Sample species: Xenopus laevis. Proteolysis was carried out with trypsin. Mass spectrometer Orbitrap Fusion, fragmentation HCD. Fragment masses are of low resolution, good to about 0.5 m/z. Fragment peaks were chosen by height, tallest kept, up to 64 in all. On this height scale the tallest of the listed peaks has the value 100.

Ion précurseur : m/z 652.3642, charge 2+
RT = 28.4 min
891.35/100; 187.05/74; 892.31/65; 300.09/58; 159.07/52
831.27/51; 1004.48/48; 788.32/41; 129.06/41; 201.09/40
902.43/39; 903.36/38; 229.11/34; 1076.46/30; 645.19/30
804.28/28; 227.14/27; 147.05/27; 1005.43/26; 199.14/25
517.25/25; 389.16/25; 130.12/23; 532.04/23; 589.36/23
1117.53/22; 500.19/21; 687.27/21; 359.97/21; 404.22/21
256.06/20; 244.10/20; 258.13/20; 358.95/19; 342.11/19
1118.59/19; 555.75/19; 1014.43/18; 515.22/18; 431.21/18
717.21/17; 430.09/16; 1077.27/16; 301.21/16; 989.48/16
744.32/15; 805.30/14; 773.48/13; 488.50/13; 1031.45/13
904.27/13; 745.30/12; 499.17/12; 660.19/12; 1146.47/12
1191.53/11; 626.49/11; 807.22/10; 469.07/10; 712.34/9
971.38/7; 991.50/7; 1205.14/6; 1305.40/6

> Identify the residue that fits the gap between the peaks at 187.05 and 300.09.
With a residue mass of 113.08, leucine or isoleucine (L/I) matches the gap of 113.04.

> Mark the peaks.
891.35 -> y(9)+, 187.05 -> b(2)+, 892.31 -> y(9)+ M+1, 300.09 -> b(3)+, 159.07 -> a(2)+, 1004.48 -> y(10)+, 129.06 -> y(1)-H2O+, 229.11 -> y(2)-NH3+, 804.28 -> y(8)+, 147.05 -> y(1)+, 1005.43 -> y(10)+ M+1, 589.36 -> y(6)+, 1117.53 -> y(11)+, 500.19 -> b(5)+, 342.11 -> y(3)-H2O+, 1118.59 -> y(11)+ M+1, 431.21 -> y(4)+, 717.21 -> y(7)+, 805.30 -> y(8)+ M+1

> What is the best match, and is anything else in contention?
SVILSSQSAANVK [firm]

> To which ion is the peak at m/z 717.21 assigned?
The m/z 717.21 peak is y(7)+, meaning the last 7 residues (QSAANVK), charge 1+.

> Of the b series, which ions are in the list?
b2, b3 and b5.

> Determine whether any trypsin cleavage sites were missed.
None present.